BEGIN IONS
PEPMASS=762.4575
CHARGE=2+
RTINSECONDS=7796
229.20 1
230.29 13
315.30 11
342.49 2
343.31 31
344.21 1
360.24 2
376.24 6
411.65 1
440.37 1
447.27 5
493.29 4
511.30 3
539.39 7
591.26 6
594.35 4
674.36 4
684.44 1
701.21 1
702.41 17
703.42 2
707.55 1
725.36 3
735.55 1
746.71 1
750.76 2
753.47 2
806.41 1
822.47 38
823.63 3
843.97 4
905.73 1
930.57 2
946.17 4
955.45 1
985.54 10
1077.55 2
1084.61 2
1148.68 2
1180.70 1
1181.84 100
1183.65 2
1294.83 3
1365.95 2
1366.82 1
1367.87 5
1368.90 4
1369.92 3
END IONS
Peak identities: {"315.30": "a1", "343.31": "b1", "376.24": "y1", "447.27": "y2", "493.29": "y6²⁺", "511.30": "a3", "539.39": "b3", "591.26": "y8²⁺", "594.35": "y3", "674.36": "a4", "684.44": "b4-H2O", "702.41": "b4", "703.42": "b4+i", "725.36": "y4", "753.47": "prec-H2O²⁺", "822.47": "y5", "823.63": "y5+i", "930.57": "b6", "985.54": "y6", "1077.55": "b7", "1084.61": "y7", "1148.68": "b8", "1181.84": "y8"}
Peptide call: [+229.1629]-LPVYPMFAK[+229.1629] (confident)
PTMs: a TMT 6/10/11-plex tag on the N-terminus and a TMT 6/10/11-plex tag on K9; Calculated monoisotopic mass: 1522.8987 Da; Precursor error: +1.1 ppm; From protein: D-alanine--D-alanine ligase (PAPYR_10366, A0ABQ8U680); Residues: 759-767; Precursor neutral mass: 1522.900 Da

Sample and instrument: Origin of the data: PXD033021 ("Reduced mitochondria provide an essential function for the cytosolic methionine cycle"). The sample analysed here came from Paratrimastix pyriformis. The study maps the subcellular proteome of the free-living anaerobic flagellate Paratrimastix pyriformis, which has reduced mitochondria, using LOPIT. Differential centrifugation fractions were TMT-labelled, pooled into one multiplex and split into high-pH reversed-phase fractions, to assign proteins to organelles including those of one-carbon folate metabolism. Differential centrifugation fractions (9 pellets plus cytosol); SP3 trypsin digestion; TMT10plex labelling; pooled and high-pH reversed-phase fractionated into 8 fractions; nanoLC on 50 cm EASY-Spray column, Orbitrap Fusion SPS-MS3. Sample conditions: material: cells; tmt channels: differential centrifugation subcellular fractions (LOPIT). The digest was prepared with trypsin. Instrument and fragmentation method: Orbitrap Fusion, CID. Fragments were measured at unit resolution, so match them within 0.5 m/z.